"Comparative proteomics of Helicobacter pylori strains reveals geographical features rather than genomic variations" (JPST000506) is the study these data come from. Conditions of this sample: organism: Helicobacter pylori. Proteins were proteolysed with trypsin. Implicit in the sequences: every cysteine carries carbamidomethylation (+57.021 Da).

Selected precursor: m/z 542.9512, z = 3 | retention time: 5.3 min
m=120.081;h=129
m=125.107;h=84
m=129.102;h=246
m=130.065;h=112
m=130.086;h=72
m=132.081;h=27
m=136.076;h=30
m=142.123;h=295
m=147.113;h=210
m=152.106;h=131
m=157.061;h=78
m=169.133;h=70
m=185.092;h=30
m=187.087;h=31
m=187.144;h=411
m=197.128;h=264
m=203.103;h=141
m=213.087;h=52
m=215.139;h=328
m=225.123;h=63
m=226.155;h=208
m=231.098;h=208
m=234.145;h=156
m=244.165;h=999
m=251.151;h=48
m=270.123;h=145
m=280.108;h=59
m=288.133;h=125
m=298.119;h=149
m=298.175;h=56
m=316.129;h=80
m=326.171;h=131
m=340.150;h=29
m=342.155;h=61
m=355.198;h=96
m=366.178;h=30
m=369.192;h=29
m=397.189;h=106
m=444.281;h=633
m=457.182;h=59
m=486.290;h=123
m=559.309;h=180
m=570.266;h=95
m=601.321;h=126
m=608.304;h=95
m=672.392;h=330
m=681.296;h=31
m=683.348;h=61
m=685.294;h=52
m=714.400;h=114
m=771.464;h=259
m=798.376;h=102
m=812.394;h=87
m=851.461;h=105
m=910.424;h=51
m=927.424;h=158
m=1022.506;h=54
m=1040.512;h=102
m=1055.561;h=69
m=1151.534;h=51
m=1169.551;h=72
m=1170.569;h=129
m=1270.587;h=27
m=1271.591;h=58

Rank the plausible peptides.
LTEIDGFHIDIEPK (99%)

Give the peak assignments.
imm(F) at 120.08 | y1-H2O at 129.10 | y1-NH3 at 130.09 | y1 at 147.11 | a2 at 187.14 | b2-H2O at 197.13 | b2 at 215.14 | y2-H2O at 226.16 | y2 at 244.17 | b3-H2O at 326.17 | internal GFH at 342.16 | y3-H2O at 355.20 | internal HID at 366.18 | internal DGFH at 457.18 | y4 at 486.29 | y5 at 601.32 | b12-H2O++ at 683.35 | y6 at 714.40 | y7 at 851.46 | y9 at 1055.56 | y10 at 1170.57
Likely also present: EWVLDPLSK (2+, m/z 543.80): y2 at 234.15 | b2 at 316.13 | y4 at 444.28 | y5 at 559.31 | y6 at 672.39 | y7 at 771.46